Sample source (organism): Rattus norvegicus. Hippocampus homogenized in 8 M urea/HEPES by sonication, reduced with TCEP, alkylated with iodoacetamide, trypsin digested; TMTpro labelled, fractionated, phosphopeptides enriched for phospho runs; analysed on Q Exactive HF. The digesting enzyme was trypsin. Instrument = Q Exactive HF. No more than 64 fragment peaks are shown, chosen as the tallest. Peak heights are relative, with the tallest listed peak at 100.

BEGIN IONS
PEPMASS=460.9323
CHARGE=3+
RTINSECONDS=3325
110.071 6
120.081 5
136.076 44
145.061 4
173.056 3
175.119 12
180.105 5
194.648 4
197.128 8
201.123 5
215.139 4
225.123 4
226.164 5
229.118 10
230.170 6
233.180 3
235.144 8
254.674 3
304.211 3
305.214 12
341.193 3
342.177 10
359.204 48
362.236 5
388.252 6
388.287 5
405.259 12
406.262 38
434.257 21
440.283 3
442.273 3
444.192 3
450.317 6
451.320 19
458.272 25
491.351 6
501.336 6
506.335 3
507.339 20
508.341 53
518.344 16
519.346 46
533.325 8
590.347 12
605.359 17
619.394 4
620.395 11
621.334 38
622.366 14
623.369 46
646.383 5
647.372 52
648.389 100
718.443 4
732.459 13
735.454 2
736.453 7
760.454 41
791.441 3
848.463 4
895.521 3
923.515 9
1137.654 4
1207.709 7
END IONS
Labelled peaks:
mz,ion
175.119,y1
359.204,y3
180.105,y3 2+
458.272,y4
621.334,y5
791.441,y7
848.463,y8
434.257,b1
533.325,b2
590.347,b3
647.372,b4
760.454,b5
923.515,b6
341.193,y3-H2O
342.177,y3-NH3
406.262,a1
732.459,a5
895.521,a6
197.128,VP internal
136.076,immonium Y
305.214,cleaved tag
Peptide matches:
  [+304.2071]-EVGGLYVPSR: 99%
Chemical formula: C56[13C]7H102N14[15N]2O18
Monoisotopic mass: 1379.7734 Da
Error: +1.2 ppm
Explained intensity: 45%
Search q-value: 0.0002
Order not shown by the fragments: P8-S9